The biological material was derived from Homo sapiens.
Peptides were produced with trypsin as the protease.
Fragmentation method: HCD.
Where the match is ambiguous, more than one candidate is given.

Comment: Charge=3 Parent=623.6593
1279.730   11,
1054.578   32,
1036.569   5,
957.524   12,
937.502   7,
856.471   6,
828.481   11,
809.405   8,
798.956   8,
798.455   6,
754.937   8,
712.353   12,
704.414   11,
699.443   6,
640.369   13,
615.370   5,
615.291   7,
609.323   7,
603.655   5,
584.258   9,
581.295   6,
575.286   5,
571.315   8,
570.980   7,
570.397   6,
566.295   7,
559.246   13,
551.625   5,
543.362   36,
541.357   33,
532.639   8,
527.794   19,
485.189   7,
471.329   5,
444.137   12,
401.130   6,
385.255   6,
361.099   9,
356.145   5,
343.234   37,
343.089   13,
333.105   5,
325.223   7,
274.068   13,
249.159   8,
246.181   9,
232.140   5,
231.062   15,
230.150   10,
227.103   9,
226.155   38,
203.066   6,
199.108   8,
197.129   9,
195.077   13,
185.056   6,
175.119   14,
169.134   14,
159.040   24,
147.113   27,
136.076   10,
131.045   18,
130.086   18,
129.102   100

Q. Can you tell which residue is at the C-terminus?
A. It is lysine (K).

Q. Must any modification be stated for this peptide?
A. Yes, the peptide has carbamylation on the N-terminus.

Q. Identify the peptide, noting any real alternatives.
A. [+43.0058]-DDSTKPKPEEEVKPVK (99%)

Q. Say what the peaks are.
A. y(1)-H2O = 129.10, y(3) = 343.23, y(9) = 1054.58, y(1) = 147.11, b(1) = 159.04, y(9)^2 = 527.79, y(1)-NH3 = 130.09, a(1) = 131.05, b(2) = 274.07, b(3)-H2O = 343.09, y(11)^2 = 640.37, b(4)-H2O = 444.14, internal-PEEEVK = 712.35, y(8) = 957.52, y(12)^2 = 704.41, y(7) = 828.48, y(11) = 1279.73, internal-PEEEV = 584.26, y(2) = 246.18, b(3) = 361.10, y(15)^3 13C = 571.32, y(14)^3 = 532.64, y(14)^2 13C = 798.96, y(13)^2 = 754.94, internal-PEEE = 485.19, y(3)-H2O = 325.22, y(15)^3 = 570.98, y(6) = 699.44, y(14)^2 = 798.46, y(5) = 570.40, internal-PKPEE = 581.30, y(4) = 471.33, y(9)-H2O = 1036.57, a(3) = 333.11, internal-PEE = 356.15